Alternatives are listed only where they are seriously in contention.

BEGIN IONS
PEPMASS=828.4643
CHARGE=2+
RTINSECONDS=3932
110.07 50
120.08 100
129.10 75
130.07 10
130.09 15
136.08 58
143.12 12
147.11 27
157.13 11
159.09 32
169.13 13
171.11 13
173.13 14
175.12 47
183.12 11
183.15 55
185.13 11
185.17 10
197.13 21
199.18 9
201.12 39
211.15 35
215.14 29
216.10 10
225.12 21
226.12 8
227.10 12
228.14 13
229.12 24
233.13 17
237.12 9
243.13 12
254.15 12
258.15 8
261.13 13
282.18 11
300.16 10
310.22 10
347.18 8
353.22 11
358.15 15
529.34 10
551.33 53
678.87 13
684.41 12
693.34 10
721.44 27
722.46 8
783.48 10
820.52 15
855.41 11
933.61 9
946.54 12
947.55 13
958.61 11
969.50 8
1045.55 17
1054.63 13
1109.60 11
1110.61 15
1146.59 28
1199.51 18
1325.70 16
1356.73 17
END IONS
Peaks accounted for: 129.10 y1-H2O+, 130.09 y1-NH3+, 147.11 y1+, 173.13 a2+, 183.12 b2-H2O+, 201.12 b2+, 258.15 y2-H2O+, 282.18 b3-H2O+, 678.87 y12++, 1045.55 y9+, 1146.59 y10+, 1356.73 y12+
Interpretation: LSVPLTGEELDIIEK
Est. probability: 90%
Calculated mass: 1654.9029 Da; Precursor error: +6.7 ppm; Bond coverage: 5 of 14; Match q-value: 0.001

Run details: Proteolytic enzyme: trypsin. Acquired with HCD fragmentation.